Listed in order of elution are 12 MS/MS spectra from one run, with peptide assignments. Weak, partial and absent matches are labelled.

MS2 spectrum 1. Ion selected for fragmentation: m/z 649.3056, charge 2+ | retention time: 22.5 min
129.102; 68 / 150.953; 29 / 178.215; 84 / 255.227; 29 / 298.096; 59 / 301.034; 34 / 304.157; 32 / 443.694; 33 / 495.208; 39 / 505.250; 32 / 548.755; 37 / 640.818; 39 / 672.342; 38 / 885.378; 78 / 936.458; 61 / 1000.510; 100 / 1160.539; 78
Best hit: HC[Carbamidomethyl]NTIAPNAGSR
How sure: 90%
Fragment assignments:
129.102; 68 (?) / 150.953; 29 (?) / 178.215; 84 (?) / 255.227; 29 (?) / 298.096; 59 (b2) / 301.034; 34 (?) / 304.157; 32 (?) / 443.694; 33 (?) / 495.208; 39 (?) / 505.250; 32 (?) / 548.755; 37 (?) / 640.818; 39 (?) / 672.342; 38 (y7) / 885.378; 78 (?) / 936.458; 61 (?) / 1000.510; 100 (y10) / 1160.539; 78 (y11)

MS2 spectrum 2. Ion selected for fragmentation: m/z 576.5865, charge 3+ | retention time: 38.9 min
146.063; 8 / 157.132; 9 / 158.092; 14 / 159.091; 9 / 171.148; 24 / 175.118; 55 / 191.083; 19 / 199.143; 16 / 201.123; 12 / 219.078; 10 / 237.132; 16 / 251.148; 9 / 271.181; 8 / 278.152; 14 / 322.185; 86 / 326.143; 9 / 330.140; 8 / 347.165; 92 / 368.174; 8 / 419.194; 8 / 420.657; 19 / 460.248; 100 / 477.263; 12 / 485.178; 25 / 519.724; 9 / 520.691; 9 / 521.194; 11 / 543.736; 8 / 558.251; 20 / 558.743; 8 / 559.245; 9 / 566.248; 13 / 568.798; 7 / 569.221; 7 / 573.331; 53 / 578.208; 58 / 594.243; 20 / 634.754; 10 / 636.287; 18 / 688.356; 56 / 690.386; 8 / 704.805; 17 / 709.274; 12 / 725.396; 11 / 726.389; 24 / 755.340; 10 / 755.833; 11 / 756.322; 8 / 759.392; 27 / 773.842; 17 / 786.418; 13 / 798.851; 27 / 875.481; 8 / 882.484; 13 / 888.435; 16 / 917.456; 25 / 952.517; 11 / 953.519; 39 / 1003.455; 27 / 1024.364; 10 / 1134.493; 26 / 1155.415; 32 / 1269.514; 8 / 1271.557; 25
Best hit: MSTHHMDEADLLGDR
How sure: 99%
Fragment assignments:
146.063; 8 (?) / 157.132; 9 (?) / 158.092; 14 (y1-NH3) / 159.091; 9 (?) / 171.148; 24 (?) / 175.118; 55 (y1) / 191.083; 19 (a2) / 199.143; 16 (?) / 201.123; 12 (?) / 219.078; 10 (b2) / 237.132; 16 (?) / 251.148; 9 (?) / 271.181; 8 (?) / 278.152; 14 (?) / 322.185; 86 (?) / 326.143; 9 (int STH) / 330.140; 8 (y3-NH3) / 347.165; 92 (y3) / 368.174; 8 (?) / 419.194; 8 (?) / 420.657; 19 (b7++) / 460.248; 100 (y4) / 477.263; 12 (?) / 485.178; 25 (b8++) / 519.724; 9 (?) / 520.691; 9 (b9++) / 521.194; 11 (b9++ isotope) / 543.736; 8 (?) / 558.251; 20 (?) / 558.743; 8 (y10-H2O++) / 559.245; 9 (y10-NH3++) / 566.248; 13 (a5) / 568.798; 7 (?) / 569.221; 7 (?) / 573.331; 53 (y5) / 578.208; 58 (b10++) / 594.243; 20 (b5) / 634.754; 10 (b11++) / 636.287; 18 (y11++) / 688.356; 56 (y6) / 690.386; 8 (?) / 704.805; 17 (y12++) / 709.274; 12 (?) / 725.396; 11 (?) / 726.389; 24 (?) / 755.340; 10 (y13++) / 755.833; 11 (?) / 756.322; 8 (?) / 759.392; 27 (y7) / 773.842; 17 (?) / 786.418; 13 (?) / 798.851; 27 (y14++) / 875.481; 8 (?) / 882.484; 13 (?) / 888.435; 16 (y8) / 917.456; 25 (?) / 952.517; 11 (?) / 953.519; 39 (?) / 1003.455; 27 (y9) / 1024.364; 10 (?) / 1134.493; 26 (y10) / 1155.415; 32 (b10) / 1269.514; 8 (?) / 1271.557; 25 (y11)

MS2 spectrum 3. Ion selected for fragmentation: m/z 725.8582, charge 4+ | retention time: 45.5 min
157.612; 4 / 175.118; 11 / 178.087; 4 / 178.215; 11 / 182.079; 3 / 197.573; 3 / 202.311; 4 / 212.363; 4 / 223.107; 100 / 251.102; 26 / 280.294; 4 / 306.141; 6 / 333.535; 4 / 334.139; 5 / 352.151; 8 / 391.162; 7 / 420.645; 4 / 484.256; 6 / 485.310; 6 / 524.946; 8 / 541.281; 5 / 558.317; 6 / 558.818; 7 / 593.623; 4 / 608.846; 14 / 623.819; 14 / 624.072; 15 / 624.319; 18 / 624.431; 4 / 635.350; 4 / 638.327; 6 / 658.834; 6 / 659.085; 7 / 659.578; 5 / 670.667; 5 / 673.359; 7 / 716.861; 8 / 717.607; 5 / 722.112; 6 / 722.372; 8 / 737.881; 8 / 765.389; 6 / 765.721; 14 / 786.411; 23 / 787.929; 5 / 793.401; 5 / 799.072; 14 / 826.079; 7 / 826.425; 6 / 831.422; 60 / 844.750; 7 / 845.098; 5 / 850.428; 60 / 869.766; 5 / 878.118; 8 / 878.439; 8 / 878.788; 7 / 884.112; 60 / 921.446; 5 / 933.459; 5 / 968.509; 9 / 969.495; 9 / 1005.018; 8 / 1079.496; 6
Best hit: SYTGPTERPPNEPEETPVQRPSLYR
How sure: 99%
Fragment assignments:
157.612; 4 (?) / 175.118; 11 (y1) / 178.087; 4 (?) / 178.215; 11 (?) / 182.079; 3 (?) / 197.573; 3 (?) / 202.311; 4 (?) / 212.363; 4 (?) / 223.107; 100 (a2) / 251.102; 26 (b2) / 280.294; 4 (?) / 306.141; 6 (?) / 333.535; 4 (?) / 334.139; 5 (b3-H2O) / 352.151; 8 (b3) / 391.162; 7 (b4-H2O) / 420.645; 4 (?) / 484.256; 6 (?) / 485.310; 6 (?) / 524.946; 8 (?) / 541.281; 5 (?) / 558.317; 6 (y9++) / 558.818; 7 (y9++ isotope) / 593.623; 4 (?) / 608.846; 14 (y10++) / 623.819; 14 (?) / 624.072; 15 (?) / 624.319; 18 (?) / 624.431; 4 (?) / 635.350; 4 (y5) / 638.327; 6 (?) / 658.834; 6 (?) / 659.085; 7 (?) / 659.578; 5 (?) / 670.667; 5 (?) / 673.359; 7 (y11++) / 716.861; 8 (?) / 717.607; 5 (?) / 722.112; 6 (?) / 722.372; 8 (y18+++) / 737.881; 8 (y12++) / 765.389; 6 (y19+++) / 765.721; 14 (y19+++ isotope) / 786.411; 23 (y13++) / 787.929; 5 (?) / 793.401; 5 (?) / 799.072; 14 (y20+++) / 826.079; 7 (?) / 826.425; 6 (?) / 831.422; 60 (y21+++) / 844.750; 7 (?) / 845.098; 5 (?) / 850.428; 60 (y22+++) / 869.766; 5 (?) / 878.118; 8 (?) / 878.439; 8 (?) / 878.788; 7 (?) / 884.112; 60 (y23+++) / 921.446; 5 (?) / 933.459; 5 (?) / 968.509; 9 (?) / 969.495; 9 (?) / 1005.018; 8 (y17++) / 1079.496; 6 (?)

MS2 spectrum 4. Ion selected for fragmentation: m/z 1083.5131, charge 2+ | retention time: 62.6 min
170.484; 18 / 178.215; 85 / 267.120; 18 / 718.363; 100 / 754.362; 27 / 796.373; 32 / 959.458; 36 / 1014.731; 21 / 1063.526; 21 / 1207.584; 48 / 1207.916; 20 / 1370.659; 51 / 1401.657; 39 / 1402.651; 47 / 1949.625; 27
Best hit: VTSEELHYFVQN[Deamidated]HFTSAR
How sure: 60%
Fragment assignments:
170.484; 18 (?) / 178.215; 85 (?) / 267.120; 18 (?) / 718.363; 100 (y6) / 754.362; 27 (y12++) / 796.373; 32 (b7) / 959.458; 36 (b8) / 1014.731; 21 (?) / 1063.526; 21 (?) / 1207.584; 48 (y10) / 1207.916; 20 (?) / 1370.659; 51 (y11) / 1401.657; 39 (?) / 1402.651; 47 (?) / 1949.625; 27 (?)

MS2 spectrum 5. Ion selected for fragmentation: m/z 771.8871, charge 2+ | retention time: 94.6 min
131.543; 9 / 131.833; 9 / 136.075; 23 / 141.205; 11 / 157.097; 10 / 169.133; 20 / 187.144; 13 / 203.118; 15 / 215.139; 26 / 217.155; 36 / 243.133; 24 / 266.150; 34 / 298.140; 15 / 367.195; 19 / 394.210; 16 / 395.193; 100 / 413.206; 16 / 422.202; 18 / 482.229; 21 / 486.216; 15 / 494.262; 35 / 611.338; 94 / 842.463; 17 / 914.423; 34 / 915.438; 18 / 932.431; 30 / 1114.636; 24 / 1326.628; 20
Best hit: LEEGGPVYSPPAEVV
How sure: 85%
Fragment assignments:
131.543; 9 (?) / 131.833; 9 (?) / 136.075; 23 (imm Y) / 141.205; 11 (?) / 157.097; 10 (?) / 169.133; 20 (?) / 187.144; 13 (?) / 203.118; 15 (?) / 215.139; 26 (a2) / 217.155; 36 (y2) / 243.133; 24 (b2) / 266.150; 34 (int PPA) / 298.140; 15 (int PAE) / 367.195; 19 (?) / 394.210; 16 (?) / 395.193; 100 (int PPAE) / 413.206; 16 (?) / 422.202; 18 (?) / 482.229; 21 (?) / 486.216; 15 (b5) / 494.262; 35 (int PPAEV) / 611.338; 94 (y6) / 842.463; 17 (?) / 914.423; 34 (b9-H2O) / 915.438; 18 (?) / 932.431; 30 (b9) / 1114.636; 24 (?) / 1326.628; 20 (b13)

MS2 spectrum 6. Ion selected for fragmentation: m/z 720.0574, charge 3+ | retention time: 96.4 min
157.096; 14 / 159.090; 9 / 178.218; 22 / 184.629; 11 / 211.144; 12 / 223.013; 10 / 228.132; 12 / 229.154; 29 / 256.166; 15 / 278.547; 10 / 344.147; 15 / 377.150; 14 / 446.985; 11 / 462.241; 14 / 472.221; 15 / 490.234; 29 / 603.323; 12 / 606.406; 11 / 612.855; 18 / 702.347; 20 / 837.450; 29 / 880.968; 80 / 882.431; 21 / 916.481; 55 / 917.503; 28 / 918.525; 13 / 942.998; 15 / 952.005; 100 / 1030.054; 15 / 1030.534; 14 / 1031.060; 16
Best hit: VGVAASGEEIATRPFQLVTGR
How sure: 90%
Fragment assignments:
157.096; 14 (b2) / 159.090; 9 (?) / 178.218; 22 (?) / 184.629; 11 (?) / 211.144; 12 (?) / 223.013; 10 (?) / 228.132; 12 (int GVA) / 229.154; 29 (?) / 256.166; 15 (b3) / 278.547; 10 (?) / 344.147; 15 (?) / 377.150; 14 (?) / 446.985; 11 (?) / 462.241; 14 (?) / 472.221; 15 (?) / 490.234; 29 (?) / 603.323; 12 (?) / 606.406; 11 (?) / 612.855; 18 (?) / 702.347; 20 (?) / 837.450; 29 (y15++) / 880.968; 80 (y16++) / 882.431; 21 (?) / 916.481; 55 (y17++) / 917.503; 28 (y8) / 918.525; 13 (?) / 942.998; 15 (y18-H2O++) / 952.005; 100 (y18++) / 1030.054; 15 (y20++) / 1030.534; 14 (?) / 1031.060; 16 (?)

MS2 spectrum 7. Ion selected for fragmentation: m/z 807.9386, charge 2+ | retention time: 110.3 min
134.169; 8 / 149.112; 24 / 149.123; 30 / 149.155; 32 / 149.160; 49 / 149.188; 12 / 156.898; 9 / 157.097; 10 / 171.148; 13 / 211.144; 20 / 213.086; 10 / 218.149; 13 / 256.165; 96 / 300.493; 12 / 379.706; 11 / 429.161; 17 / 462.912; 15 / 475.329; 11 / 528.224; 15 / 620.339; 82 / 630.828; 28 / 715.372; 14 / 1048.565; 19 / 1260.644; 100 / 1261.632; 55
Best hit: GVVVPDTDVLPSFAAK
How sure: 90%
Fragment assignments:
134.169; 8 (?) / 149.112; 24 (?) / 149.123; 30 (?) / 149.155; 32 (?) / 149.160; 49 (?) / 149.188; 12 (?) / 156.898; 9 (?) / 157.097; 10 (b2) / 171.148; 13 (?) / 211.144; 20 (int LP) / 213.086; 10 (int PD) / 218.149; 13 (y2) / 256.165; 96 (b3) / 300.493; 12 (?) / 379.706; 11 (?) / 429.161; 17 (int PDTD) / 462.912; 15 (?) / 475.329; 11 (?) / 528.224; 15 (?) / 620.339; 82 (y6) / 630.828; 28 (y12++) / 715.372; 14 (?) / 1048.565; 19 (y10) / 1260.644; 100 (y12) / 1261.632; 55 (?)

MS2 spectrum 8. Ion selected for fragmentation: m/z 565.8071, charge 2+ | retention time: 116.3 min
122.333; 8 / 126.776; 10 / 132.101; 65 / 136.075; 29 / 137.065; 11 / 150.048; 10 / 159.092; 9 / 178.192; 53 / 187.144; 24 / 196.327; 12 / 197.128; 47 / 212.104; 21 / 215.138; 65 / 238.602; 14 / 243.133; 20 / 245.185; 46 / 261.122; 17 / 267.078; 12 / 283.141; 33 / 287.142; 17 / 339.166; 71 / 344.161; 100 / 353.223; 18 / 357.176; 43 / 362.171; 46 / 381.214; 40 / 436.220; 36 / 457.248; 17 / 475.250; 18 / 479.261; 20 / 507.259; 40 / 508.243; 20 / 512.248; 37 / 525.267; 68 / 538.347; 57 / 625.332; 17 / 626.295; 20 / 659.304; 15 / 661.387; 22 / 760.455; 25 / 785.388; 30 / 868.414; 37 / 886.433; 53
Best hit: EINPAPYTII
How sure: 99%
Fragment assignments:
122.333; 8 (?) / 126.776; 10 (?) / 132.101; 65 (y1) / 136.075; 29 (imm Y) / 137.065; 11 (?) / 150.048; 10 (?) / 159.092; 9 (?) / 178.192; 53 (?) / 187.144; 24 (?) / 196.327; 12 (?) / 197.128; 47 (?) / 212.104; 21 (int NP) / 215.138; 65 (a2) / 238.602; 14 (?) / 243.133; 20 (b2) / 245.185; 46 (y2) / 261.122; 17 (int PY) / 267.078; 12 (?) / 283.141; 33 (int NPA) / 287.142; 17 (?) / 339.166; 71 (b3-H2O) / 344.161; 100 (int PYT-H2O) / 353.223; 18 (?) / 357.176; 43 (b3) / 362.171; 46 (int PYT) / 381.214; 40 (?) / 436.220; 36 (b4-H2O) / 457.248; 17 (?) / 475.250; 18 (?) / 479.261; 20 (?) / 507.259; 40 (b5-H2O) / 508.243; 20 (b5-NH3) / 512.248; 37 (?) / 525.267; 68 (b5) / 538.347; 57 (?) / 625.332; 17 (?) / 626.295; 20 (?) / 659.304; 15 (?) / 661.387; 22 (?) / 760.455; 25 (?) / 785.388; 30 (b7) / 868.414; 37 (b8-H2O) / 886.433; 53 (b8)

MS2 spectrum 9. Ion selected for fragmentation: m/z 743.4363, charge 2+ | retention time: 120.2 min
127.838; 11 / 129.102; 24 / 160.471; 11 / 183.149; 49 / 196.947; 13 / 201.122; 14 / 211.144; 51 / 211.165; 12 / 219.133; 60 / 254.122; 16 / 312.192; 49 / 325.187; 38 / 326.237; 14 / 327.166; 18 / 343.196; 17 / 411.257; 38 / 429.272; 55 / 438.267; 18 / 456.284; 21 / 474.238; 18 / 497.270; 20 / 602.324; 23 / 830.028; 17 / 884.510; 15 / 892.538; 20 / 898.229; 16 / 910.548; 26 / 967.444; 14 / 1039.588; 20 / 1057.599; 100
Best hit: AGLTLKPQTFPLTV
How sure: 90%
Fragment assignments:
127.838; 11 (?) / 129.102; 24 (?) / 160.471; 11 (?) / 183.149; 49 (int PL-CO) / 196.947; 13 (?) / 201.122; 14 (y2-H2O) / 211.144; 51 (int PL) / 211.165; 12 (?) / 219.133; 60 (y2) / 254.122; 16 (?) / 312.192; 49 (int PLT) / 325.187; 38 (b4-H2O) / 326.237; 14 (?) / 327.166; 18 (int PQT) / 343.196; 17 (b4) / 411.257; 38 (y4-H2O) / 429.272; 55 (y4) / 438.267; 18 (b5-H2O) / 456.284; 21 (b5) / 474.238; 18 (int PQTF) / 497.270; 20 (?) / 602.324; 23 (?) / 830.028; 17 (?) / 884.510; 15 (?) / 892.538; 20 (b9-H2O) / 898.229; 16 (?) / 910.548; 26 (b9) / 967.444; 14 (?) / 1039.588; 20 (b10-H2O) / 1057.599; 100 (b10)

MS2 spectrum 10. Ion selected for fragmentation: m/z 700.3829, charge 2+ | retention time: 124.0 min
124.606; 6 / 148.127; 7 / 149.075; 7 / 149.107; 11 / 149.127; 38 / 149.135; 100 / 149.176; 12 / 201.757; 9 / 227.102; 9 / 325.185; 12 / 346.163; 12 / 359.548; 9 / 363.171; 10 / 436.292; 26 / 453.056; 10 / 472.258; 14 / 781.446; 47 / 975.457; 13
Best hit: FPNLFPPLKPET
How sure: 80%
Fragment assignments:
124.606; 6 (?) / 148.127; 7 (?) / 149.075; 7 (?) / 149.107; 11 (?) / 149.127; 38 (?) / 149.135; 100 (?) / 149.176; 12 (?) / 201.757; 9 (?) / 227.102; 9 (?) / 325.185; 12 (int PNL) / 346.163; 12 (y3) / 359.548; 9 (?) / 363.171; 10 (?) / 436.292; 26 (int PPLK) / 453.056; 10 (?) / 472.258; 14 (b4) / 781.446; 47 (y7) / 975.457; 13 (?)

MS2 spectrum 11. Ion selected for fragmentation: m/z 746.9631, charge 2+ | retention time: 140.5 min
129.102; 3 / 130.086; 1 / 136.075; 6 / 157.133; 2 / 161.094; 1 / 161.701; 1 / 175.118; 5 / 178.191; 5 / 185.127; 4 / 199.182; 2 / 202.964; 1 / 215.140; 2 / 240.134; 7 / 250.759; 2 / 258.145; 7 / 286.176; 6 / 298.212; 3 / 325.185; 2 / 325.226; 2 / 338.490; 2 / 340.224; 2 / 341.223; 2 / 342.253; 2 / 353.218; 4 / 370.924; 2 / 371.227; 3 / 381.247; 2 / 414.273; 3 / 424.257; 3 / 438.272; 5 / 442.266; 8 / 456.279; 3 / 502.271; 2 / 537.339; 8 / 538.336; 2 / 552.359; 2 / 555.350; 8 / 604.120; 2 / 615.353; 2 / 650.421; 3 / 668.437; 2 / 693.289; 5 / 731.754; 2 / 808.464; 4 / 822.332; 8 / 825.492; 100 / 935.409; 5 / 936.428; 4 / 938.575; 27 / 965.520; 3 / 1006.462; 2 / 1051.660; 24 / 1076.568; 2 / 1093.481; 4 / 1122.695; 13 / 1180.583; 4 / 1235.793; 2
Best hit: GVTLALLPLLQQAR
How sure: 99%
Fragment assignments:
129.102; 3 (a2) / 130.086; 1 (?) / 136.075; 6 (?) / 157.133; 2 (int LA-CO) / 161.094; 1 (?) / 161.701; 1 (?) / 175.118; 5 (y1) / 178.191; 5 (?) / 185.127; 4 (int LA) / 199.182; 2 (?) / 202.964; 1 (?) / 215.140; 2 (int TL) / 240.134; 7 (b3-H2O) / 250.759; 2 (?) / 258.145; 7 (b3) / 286.176; 6 (int TLA) / 298.212; 3 (int LAL) / 325.185; 2 (?) / 325.226; 2 (?) / 338.490; 2 (?) / 340.224; 2 (?) / 341.223; 2 (?) / 342.253; 2 (?) / 353.218; 4 (b4-H2O) / 370.924; 2 (?) / 371.227; 3 (b4) / 381.247; 2 (?) / 414.273; 3 (a5) / 424.257; 3 (b5-H2O) / 438.272; 5 (?) / 442.266; 8 (b5) / 456.279; 3 (?) / 502.271; 2 (y4) / 537.339; 8 (b6-H2O) / 538.336; 2 (?) / 552.359; 2 (?) / 555.350; 8 (b6) / 604.120; 2 (?) / 615.353; 2 (y5) / 650.421; 3 (b7-H2O) / 668.437; 2 (b7) / 693.289; 5 (?) / 731.754; 2 (?) / 808.464; 4 (y7-NH3) / 822.332; 8 (?) / 825.492; 100 (y7) / 935.409; 5 (?) / 936.428; 4 (?) / 938.575; 27 (y8) / 965.520; 3 (?) / 1006.462; 2 (?) / 1051.660; 24 (y9) / 1076.568; 2 (?) / 1093.481; 4 (?) / 1122.695; 13 (y10) / 1180.583; 4 (?) / 1235.793; 2 (y11)

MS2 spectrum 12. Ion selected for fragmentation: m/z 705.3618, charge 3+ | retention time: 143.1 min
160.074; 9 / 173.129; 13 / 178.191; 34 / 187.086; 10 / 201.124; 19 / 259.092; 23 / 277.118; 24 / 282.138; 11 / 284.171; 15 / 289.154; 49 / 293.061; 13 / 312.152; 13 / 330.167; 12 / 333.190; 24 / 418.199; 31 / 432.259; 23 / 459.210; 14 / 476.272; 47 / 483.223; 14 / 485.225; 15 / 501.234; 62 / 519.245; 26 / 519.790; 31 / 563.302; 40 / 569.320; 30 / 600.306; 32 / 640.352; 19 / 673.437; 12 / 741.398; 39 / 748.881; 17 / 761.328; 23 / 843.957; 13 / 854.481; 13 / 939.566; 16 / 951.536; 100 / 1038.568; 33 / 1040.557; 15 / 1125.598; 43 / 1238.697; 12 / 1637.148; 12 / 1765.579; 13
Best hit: [Formyl]-LFETVEELSSPLTAHVTGR
How sure: 90%
Fragment assignments:
160.074; 9 (?) / 173.129; 13 (int TV-CO) / 178.191; 34 (?) / 187.086; 10 (?) / 201.124; 19 (int TV) / 259.092; 23 (int EE) / 277.118; 24 (int FE) / 282.138; 11 (?) / 284.171; 15 (?) / 289.154; 49 (b2) / 293.061; 13 (?) / 312.152; 13 (?) / 330.167; 12 (int ETV) / 333.190; 24 (y3) / 418.199; 31 (b3) / 432.259; 23 (y4) / 459.210; 14 (int ETVE) / 476.272; 47 (y9++) / 483.223; 14 (?) / 485.225; 15 (?) / 501.234; 62 (b4-H2O) / 519.245; 26 (b4) / 519.790; 31 (y10++) / 563.302; 40 (y11++) / 569.320; 30 (y5) / 600.306; 32 (b5-H2O) / 640.352; 19 (y6) / 673.437; 12 (?) / 741.398; 39 (y7) / 748.881; 17 (y14++) / 761.328; 23 (?) / 843.957; 13 (?) / 854.481; 13 (y8) / 939.566; 16 (?) / 951.536; 100 (y9) / 1038.568; 33 (y10) / 1040.557; 15 (?) / 1125.598; 43 (y11) / 1238.697; 12 (y12) / 1637.148; 12 (?) / 1765.579; 13 (?)

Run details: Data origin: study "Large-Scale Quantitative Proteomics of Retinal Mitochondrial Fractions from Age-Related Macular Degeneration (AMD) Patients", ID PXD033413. Species of origin: Homo sapiens. Conditions of this sample: material: retinal pigment epithelium, organelle-enriched fraction; clinical group: early AMD (Minnesota Grading System stage 2). Digestion enzyme: trypsin. Instrument used: Orbitrap Fusion Lumos.